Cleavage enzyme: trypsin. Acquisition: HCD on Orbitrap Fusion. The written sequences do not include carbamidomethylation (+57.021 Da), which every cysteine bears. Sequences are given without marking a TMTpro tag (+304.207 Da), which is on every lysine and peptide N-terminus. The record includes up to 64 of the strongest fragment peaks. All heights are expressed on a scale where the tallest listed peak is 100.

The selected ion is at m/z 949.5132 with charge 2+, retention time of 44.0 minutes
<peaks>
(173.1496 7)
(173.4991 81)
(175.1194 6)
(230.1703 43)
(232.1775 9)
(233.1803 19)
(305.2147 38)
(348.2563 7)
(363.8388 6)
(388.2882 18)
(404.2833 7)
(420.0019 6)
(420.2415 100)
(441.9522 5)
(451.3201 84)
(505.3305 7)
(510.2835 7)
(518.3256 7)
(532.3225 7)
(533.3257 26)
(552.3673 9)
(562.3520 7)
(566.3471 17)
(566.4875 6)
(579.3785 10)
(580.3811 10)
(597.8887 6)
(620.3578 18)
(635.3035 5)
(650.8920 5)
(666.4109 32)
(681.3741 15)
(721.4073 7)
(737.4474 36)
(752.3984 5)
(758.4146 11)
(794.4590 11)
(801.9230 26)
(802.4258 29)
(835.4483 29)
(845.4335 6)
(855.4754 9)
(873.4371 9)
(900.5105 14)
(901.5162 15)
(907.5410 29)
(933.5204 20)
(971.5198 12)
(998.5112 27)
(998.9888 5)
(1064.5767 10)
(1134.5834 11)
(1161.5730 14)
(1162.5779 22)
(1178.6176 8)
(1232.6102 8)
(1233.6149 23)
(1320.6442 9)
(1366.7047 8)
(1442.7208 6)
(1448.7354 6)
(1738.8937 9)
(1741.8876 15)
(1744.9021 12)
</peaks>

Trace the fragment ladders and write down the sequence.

With a charge of 2+, the precursor at m/z 949.5132 amounts to 1897.012 Da as a neutral molecule.

y-ion ladder, read starting at the C-terminus, from H2O plus a proton (19.018):
y1 451.3201: +432.3023 = K(+304.21)
y2 579.3785: +128.0584 = Q
y3 666.4109: +87.0324 = S
y4 737.4474: +71.0365 = A
y5 900.5105: +163.0631 = Y
Mass difference, last y ion to MH+: 997.51 = a gap, not read here

In the b series, reading runs from the N-terminus and begins at a proton (1.007):
b1 420.2415: +419.2342 = D with the terminal +304.21
b2 533.3257: +113.0842 = L/I
b3 620.3578: +87.0321 = S
b4 721.4073: +101.0495 = T
b5 835.4483: +114.0410 = N
b6 998.5112: +163.0629 = Y
b7 1161.5730: +163.0618 = Y
b8 1232.6102: +71.0372 = A
Remainder from the last b ion to MH+ minus water: 647.40 = a gap, not read here

It matches DISTNYYASQK, which is 1897.008 Da by calculation. The masses do not tell L from I, so that choice is not read from the ladders.

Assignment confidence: 99%
Ions assigned:
420.2415,b1
451.3201,y1
305.2147,intact tag
737.4474,y4
666.4109,y3
835.4483,b5
998.5112,b6
533.3257,b2
620.3578,b3
901.5162,y5 iso1
900.5105,y5
1161.5730,b7
579.3785,y2
1232.6102,b8
721.4073,b4
505.3305,a2
562.3520,y2-NH3